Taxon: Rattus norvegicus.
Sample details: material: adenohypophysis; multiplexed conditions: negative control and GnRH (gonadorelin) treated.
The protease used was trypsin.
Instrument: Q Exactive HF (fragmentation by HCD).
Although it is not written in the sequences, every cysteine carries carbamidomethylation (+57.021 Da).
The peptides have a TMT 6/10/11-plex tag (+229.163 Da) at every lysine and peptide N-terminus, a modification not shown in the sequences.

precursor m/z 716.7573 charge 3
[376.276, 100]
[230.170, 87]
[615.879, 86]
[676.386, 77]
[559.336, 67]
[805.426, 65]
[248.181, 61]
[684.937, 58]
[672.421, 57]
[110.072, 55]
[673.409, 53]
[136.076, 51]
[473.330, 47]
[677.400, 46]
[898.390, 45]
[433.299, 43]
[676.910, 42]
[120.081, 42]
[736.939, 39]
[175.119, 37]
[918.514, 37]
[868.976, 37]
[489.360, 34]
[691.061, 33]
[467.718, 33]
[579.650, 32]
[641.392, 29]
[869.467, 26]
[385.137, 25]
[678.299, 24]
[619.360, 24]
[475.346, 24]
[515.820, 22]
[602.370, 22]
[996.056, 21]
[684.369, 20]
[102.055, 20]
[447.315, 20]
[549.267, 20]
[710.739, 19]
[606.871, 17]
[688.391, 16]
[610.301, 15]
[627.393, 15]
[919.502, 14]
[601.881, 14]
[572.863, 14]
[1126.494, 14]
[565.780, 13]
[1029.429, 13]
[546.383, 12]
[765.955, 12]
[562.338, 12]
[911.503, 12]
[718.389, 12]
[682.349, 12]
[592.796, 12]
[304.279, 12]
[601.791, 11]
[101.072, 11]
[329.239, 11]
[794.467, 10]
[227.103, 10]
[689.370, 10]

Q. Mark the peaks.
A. 376.276 = y1 | 433.299 = y2 | 562.338 = y3 | 619.360 = y4 | 676.386 = y5 | 805.426 = y6 | 918.514 = y7 | 515.820 = b5^2+ | 559.336 = b6^2+ | 615.879 = b7^2+ | 672.421 = b8^2+ | 736.939 = b9^2+ | 606.871 = b7-H2O^2+ | 102.055 = E immonium | 230.170 = tag ion

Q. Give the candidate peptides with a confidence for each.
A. KSELNSLLEGGEGK
Estimated probability: 99%

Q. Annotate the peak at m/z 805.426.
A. m/z 805.426 is identified as y6, representing the last 6 residues (EGGEGK), charge 1+.

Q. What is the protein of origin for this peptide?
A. WD repeat-containing protein 35 (Wdr35, A6N6J5), residues 1112 to 1125.

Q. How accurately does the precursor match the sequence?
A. The error is +4.4 ppm relative to the theoretical m/z of 716.7542.

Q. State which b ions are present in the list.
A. b5, b6, b7, b8 and b9.